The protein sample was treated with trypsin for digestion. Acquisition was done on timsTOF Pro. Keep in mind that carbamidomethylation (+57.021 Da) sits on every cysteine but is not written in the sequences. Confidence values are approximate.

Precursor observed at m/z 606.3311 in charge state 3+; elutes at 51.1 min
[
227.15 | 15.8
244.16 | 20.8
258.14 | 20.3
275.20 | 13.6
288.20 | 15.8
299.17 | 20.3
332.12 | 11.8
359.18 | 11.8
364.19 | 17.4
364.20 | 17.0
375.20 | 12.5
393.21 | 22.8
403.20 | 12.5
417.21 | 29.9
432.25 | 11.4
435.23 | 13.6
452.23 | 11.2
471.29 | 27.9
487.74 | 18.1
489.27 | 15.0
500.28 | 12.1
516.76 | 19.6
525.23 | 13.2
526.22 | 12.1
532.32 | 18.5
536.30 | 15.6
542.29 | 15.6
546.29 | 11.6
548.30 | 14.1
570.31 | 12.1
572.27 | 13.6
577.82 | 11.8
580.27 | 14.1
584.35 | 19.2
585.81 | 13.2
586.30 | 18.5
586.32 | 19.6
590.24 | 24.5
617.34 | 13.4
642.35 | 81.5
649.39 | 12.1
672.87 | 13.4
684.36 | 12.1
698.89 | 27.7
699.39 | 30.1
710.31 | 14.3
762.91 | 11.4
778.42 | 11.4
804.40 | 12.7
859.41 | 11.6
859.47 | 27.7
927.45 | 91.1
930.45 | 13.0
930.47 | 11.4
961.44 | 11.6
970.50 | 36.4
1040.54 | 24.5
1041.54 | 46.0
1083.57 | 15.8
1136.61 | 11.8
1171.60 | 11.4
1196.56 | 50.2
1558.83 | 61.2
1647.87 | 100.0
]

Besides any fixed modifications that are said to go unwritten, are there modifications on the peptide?
No modification to report.

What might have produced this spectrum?
VASYILSLQGSNPKDPK (99%)

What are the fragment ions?
y(2) 244.16 | y(5) 584.35 | y(7)++ 393.21 | y(9) 970.50 | y(10) 1083.57 | y(10)++ 542.29 | y(11)++ 585.81 | y(12)++ 642.35 | y(13)++ 698.89 | y(16)++ 859.47 | b(3) 258.14 | b(4)-H2O 403.20 | b(15)-H2O++ 778.42 | internal-SYI 364.19 | internal-ASYI 435.23 | y(13)++ M+1 699.39